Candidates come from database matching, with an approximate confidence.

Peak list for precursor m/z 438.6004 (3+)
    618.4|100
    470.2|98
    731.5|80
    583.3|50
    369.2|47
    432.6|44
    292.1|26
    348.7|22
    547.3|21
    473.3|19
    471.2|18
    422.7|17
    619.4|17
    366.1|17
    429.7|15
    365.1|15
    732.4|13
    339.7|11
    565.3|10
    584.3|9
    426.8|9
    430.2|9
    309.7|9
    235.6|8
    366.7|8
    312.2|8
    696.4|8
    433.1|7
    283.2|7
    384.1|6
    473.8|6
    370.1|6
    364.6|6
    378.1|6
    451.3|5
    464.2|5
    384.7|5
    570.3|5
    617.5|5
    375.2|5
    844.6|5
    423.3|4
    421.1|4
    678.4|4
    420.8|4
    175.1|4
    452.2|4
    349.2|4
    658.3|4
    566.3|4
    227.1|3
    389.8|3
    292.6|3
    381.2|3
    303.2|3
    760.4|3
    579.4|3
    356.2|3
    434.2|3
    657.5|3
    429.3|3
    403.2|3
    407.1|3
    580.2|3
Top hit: (tmtpro)-ELALLTGHR
ID confidence: 99%
Mods: a TMTpro tag on the N-terminus
Molecular formula: C52[13C]7H101N15[15N]2O16
Monoisotopic mass: 1312.7788 Da
Share of listed intensity explained: 77%
Precursor neutral mass: 1312.779 Da
Residues the ladder does not order: E1-L2
Peak labels:
    618.4|100 b3
    470.2|98 y4
    731.5|80 b4
    583.3|50 y5
    369.2|47 y3
    432.6|44 precursor-H2O+++
    292.1|26 y5++
    348.7|22 y6++
    547.3|21 b2
    473.3|19 b6++
    471.2|18 y4 iso1
    422.7|17 b5++
    619.4|17 b3 iso1
    366.1|17 b4++
    429.7|15 ?
    365.1|15 ?
    732.4|13 b4 iso1
    339.7|11 y6-H2O++
    565.3|10 y5-H2O
    584.3|9 y5 iso1
    426.8|9 ?
    430.2|9 ?
    309.7|9 ?
    235.6|8 y4++
    366.7|8 ?
    312.2|8 y2
    696.4|8 y6
    433.1|7 ?
    283.2|7 ?
    384.1|6 ?
    473.8|6 ?
    370.1|6 y3 iso1
    364.6|6 ?
    378.1|6 ?
    451.3|5 ?
    464.2|5 ?
    384.7|5 ?
    570.3|5 b8++
    617.5|5 ?
    375.2|5 ?
    844.6|5 b5
    423.3|4 ?
    421.1|4 ?
    678.4|4 ?
    420.8|4 ?
    175.1|4 y1
    452.2|4 ?
    349.2|4 ?
    658.3|4 ?
    566.3|4 y5-H2O iso1
    227.1|3 ?
    389.8|3 ?
    292.6|3 ?
    381.2|3 ?
    303.2|3 ?
    760.4|3 ?
    579.4|3 ?
    356.2|3 ?
    434.2|3 ?
    657.5|3 ?
    429.3|3 ?
    403.2|3 ?
    407.1|3 ?
    580.2|3 ?

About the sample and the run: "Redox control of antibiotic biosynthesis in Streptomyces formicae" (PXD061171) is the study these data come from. The sample under study is from Streptomyces formicae. Sample conditions: material: whole-cell biomass; medium: SFM agar; time: 5 days growth. The digestion used trypsin. The fragmentation method was CID, and the measurements were made on Orbitrap Eclipse. Low-resolution MS/MS; allow 0.5 m/z on fragment masses.